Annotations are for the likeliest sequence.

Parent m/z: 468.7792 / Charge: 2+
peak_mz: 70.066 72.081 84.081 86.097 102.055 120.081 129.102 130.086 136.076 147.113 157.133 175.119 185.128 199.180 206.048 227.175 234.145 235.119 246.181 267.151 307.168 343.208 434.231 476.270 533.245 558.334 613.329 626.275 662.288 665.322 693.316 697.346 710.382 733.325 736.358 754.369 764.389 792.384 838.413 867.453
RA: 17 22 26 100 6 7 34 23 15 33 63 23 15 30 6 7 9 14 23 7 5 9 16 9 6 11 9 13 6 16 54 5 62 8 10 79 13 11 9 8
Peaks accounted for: Imm-P = 70.066; Imm-K-NH3 = 84.081; Imm-L/I = 86.097; Imm-E = 102.055; y1-H2O = 129.102; y1-NH3 = 130.086; y1 = 147.113; a2 = 199.180; b2 = 227.175; y2 = 234.145; y5²⁺ = 307.168; b6-H2O²⁺ = 343.208; y4 = 476.270; y5 = 613.329; y6 = 710.382
Putative peptide: ILPHIESK
How sure: near certain
Modifications: none
Mass error: -0.2 ppm
Backbone bonds with an ion: 5 of 7
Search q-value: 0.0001
From protein: Uncharacterized protein (NVIE_027630, A0A060HKJ6)
Residues: 143-150
Species: Nitrososphaera viennensis
Stretches of unproven order: I5-E6

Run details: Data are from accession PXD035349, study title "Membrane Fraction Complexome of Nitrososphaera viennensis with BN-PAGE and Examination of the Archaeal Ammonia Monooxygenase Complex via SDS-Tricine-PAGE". The sample under study is from Nitrososphaera viennensis EN76. Digested with trypsin. MS instrument: Q Exactive HF. The peak lists were processed by MaxQuant, which moves fragments of known charge to their 1+ m/z.